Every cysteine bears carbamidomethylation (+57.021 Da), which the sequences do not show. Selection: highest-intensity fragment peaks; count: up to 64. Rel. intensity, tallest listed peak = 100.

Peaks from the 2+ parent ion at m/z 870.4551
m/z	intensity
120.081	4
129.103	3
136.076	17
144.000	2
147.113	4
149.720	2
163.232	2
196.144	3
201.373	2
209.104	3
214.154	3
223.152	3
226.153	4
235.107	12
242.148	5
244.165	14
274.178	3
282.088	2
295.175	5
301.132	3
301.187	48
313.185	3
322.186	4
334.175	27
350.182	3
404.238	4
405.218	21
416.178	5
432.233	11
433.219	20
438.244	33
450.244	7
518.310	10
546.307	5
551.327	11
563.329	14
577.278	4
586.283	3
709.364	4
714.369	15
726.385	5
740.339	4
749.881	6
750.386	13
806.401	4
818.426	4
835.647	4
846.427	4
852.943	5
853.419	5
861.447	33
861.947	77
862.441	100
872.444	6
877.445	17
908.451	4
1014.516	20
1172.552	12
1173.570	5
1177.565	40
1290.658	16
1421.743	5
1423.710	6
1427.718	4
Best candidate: QLAHIYHYYIHGPK
Probability: 0.99
Also possible: none close
Mods: none
Calculated mass: 1738.8944 Da
Precursor error: +0.7 ppm
Intensity explained: 64%
Cleavages seen: 11 of 13
Protein match: Structural maintenance of chromosomes flexible hinge domain-containing protein 1 (SMCHD1, A6NHR9)
Peaks accounted for: y1+ 147.11, y2+ 244.17, y3+ 301.19, y4+ 438.24, y5+ 551.33, y7+ 877.45, y8+ 1014.52, y9+ 1177.57, y10+ 1290.66, y11+ 1427.72, y11++ 714.37, y12++ 749.88, b2+ 242.15, b3+ 313.19, b4+ 450.24, b5+ 563.33, b6+ 726.39, b7++ 432.23, y1-H2O+ 129.10, y2-H2O+ 226.15, b3-H2O+ 295.18, b4-NH3+ 433.22, b5-NH3+ 546.31, b6-NH3+ 709.36, b7-NH3+ 846.43, b9-NH3+ 1172.55, b9-H2O++ 586.28, a2+ 214.15, precursor-H2O++ 861.45, precursor-NH3++ 861.95, int. AH 209.10, int. LAH 322.19, int. IYHY 577.28, Imm-Y 136.08

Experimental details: This sample is of Homo sapiens origin. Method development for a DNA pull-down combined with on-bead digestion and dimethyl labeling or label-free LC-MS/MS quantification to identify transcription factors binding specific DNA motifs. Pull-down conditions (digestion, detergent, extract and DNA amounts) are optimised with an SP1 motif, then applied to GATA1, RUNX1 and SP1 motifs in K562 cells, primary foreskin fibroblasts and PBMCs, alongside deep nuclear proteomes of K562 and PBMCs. Enzyme: trypsin. MS/MS fragmentation: HCD.